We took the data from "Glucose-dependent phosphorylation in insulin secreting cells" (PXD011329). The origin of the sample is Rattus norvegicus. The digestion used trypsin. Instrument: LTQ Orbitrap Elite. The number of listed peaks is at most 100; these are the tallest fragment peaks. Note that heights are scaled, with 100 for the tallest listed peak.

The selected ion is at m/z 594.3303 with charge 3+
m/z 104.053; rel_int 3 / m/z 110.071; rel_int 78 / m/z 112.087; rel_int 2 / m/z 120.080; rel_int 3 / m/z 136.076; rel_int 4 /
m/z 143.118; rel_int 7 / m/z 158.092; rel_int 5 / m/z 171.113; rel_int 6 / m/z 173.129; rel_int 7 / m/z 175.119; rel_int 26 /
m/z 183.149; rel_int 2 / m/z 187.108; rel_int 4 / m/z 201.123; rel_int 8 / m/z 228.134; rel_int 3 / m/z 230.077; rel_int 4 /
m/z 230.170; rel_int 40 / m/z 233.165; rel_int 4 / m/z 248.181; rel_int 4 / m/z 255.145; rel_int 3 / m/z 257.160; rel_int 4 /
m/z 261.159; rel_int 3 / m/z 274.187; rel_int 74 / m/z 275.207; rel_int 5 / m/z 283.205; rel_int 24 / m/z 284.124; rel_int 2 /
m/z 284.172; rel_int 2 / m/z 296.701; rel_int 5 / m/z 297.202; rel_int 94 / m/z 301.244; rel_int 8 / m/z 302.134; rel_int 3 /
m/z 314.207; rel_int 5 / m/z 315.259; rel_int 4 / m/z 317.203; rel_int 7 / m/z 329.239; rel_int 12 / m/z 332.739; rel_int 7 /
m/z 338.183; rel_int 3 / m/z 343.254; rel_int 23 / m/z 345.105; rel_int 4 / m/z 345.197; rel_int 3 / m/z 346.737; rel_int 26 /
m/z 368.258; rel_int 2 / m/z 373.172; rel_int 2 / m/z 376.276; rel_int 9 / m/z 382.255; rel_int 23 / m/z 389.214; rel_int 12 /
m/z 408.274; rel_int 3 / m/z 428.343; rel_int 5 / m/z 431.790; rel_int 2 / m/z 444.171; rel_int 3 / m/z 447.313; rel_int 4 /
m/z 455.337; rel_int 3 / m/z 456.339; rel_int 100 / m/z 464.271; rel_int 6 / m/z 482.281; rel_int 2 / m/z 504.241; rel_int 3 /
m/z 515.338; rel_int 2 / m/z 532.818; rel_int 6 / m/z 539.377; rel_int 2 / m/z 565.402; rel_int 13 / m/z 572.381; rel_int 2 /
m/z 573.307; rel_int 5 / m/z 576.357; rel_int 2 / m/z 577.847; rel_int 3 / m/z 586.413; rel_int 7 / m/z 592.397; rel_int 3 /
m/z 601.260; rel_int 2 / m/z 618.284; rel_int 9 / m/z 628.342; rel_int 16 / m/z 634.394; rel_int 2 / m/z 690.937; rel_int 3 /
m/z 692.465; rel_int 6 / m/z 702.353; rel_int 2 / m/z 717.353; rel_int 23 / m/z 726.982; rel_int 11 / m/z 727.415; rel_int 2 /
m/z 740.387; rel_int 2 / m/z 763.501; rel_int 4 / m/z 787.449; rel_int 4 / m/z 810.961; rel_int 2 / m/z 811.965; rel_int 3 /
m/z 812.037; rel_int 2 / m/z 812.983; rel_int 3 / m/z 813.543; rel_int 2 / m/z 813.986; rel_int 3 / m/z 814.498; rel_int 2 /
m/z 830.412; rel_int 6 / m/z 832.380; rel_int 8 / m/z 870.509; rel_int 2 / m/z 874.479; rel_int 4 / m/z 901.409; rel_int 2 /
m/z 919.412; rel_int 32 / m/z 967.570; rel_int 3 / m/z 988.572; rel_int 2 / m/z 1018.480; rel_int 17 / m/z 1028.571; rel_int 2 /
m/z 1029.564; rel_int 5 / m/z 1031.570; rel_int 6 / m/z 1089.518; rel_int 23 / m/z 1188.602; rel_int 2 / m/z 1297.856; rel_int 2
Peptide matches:
1. (+229.16)-LLHVAVSDVNDDVR (prob. 0.99)
PTMs: a TMT 6/10/11-plex tag on the N-terminus
Molecular formula: C74[13C]4H130N21[15N]O25
Calculated monoisotopic mass: 1779.9682 Da
Mass error: +0.5 ppm
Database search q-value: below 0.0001
Species: Rattus norvegicus
Observed mass: 1779.969 Da
Stretches of unproven order: none
Annotated peaks: 110.071 is H immonium | 112.087 is R-17 immonium | 143.118 is internal-VA-28 | 158.092 is y1-17 | 171.113 is internal-VA | 175.119 is y1 | 187.108 is internal-VS | 230.077 is internal-ND | 230.170 is intact tag | 257.160 is y2-17 | 274.187 is y2 | 284.124 is internal-VSD-18 | 297.202 is b3^2 | 302.134 is internal-VSD | 315.259 is a1 | 343.254 is b1 | 345.105 is internal-NDD | 346.737 is b4^2 | 373.172 is internal-AVSD | 382.255 is b5^2 | 389.214 is y3 | 428.343 is a2 | 431.790 is b6^2 | 444.171 is internal-DVND | 456.339 is b2 | 504.241 is y4 | 532.818 is b8^2 | 565.402 is a3 | 601.260 is y5-17 | 618.284 is y5 | 692.465 is b4 | 717.353 is y6 | 763.501 is b5 | 832.380 is y7 | 901.409 is y8-18 | 919.412 is y8 | 1018.480 is y9 | 1089.518 is y10